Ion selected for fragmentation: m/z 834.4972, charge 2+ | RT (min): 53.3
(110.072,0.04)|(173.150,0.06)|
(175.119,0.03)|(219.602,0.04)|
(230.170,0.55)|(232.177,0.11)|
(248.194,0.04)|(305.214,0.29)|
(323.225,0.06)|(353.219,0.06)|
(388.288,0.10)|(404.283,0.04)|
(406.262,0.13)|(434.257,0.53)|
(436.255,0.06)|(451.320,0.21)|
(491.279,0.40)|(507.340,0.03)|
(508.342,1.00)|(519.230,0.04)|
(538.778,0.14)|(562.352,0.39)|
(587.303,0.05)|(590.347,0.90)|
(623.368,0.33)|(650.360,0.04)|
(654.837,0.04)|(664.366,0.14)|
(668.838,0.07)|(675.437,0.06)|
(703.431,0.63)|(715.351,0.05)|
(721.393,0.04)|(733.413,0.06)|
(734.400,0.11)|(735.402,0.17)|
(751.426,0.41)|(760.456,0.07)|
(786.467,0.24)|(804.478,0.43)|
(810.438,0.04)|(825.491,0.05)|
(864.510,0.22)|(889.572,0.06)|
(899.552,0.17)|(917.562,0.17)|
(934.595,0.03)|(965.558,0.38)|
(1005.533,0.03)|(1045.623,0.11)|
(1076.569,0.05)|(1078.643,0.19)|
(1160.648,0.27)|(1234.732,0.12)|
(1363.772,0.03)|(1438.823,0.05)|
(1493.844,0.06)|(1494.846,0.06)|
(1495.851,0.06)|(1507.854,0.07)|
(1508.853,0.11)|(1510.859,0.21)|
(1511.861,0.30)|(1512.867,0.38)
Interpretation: (+304.21)-EGVITIQDGK(+304.21)
Confidence in the match: 99%
Modifications: a TMTpro tag on the N-terminus and a TMTpro tag on K10; Elemental formula: C61[13C]14H128N14[15N]4O23; Error: +2.9 ppm; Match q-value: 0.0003; Measured neutral mass: 1666.980 Da
Assigned peaks: cleaved tag 305.214, a1 406.262, b1 434.257, y1 451.320, b2 491.279, y2 508.342, a3 562.352, b3 590.347, y3 623.368, a4 675.437, b4 703.431, y4-H2O 733.413, y4-NH3 734.400, y4 751.426, b5-H2O 786.467, b5 804.478, precursor-H2O^2 825.491, y5 864.510, a6 889.572, b6-H2O 899.552, b6 917.562, y6 965.558, b7 1045.623, y7 1078.643, b8 1160.648, y9 1234.732

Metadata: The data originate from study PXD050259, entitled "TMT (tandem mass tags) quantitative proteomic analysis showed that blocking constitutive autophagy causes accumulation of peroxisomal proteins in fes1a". The sample originates from Arabidopsis thaliana. The digestion used trypsin. The instrument in this experiment was Q Exactive HF; ions were fragmented by HCD.